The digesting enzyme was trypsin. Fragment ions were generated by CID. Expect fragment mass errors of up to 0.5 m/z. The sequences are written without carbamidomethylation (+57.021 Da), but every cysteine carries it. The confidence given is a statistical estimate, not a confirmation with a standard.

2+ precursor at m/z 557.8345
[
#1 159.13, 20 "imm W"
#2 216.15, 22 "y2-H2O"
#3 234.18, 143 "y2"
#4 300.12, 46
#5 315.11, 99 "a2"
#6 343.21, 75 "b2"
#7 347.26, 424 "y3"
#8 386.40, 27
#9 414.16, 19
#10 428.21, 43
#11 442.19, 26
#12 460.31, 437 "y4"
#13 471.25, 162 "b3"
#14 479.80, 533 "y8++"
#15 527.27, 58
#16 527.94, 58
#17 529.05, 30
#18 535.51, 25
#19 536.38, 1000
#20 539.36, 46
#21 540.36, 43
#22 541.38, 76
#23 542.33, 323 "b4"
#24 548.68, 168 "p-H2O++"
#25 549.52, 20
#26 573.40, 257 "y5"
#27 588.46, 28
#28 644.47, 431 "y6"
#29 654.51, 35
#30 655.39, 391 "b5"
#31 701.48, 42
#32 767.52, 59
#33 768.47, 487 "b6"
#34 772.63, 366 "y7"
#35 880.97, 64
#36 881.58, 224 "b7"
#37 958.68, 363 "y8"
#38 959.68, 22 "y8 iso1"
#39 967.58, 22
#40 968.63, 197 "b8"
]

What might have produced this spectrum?
(+43.01)-LWQALILSK (prob. 0.90)

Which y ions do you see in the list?
y2, y3, y4, y5, y6, y7 and y8.

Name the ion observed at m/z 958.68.
At m/z 958.68 the ion is y8, which denotes the last 8 residues (WQALILSK), charge 1+.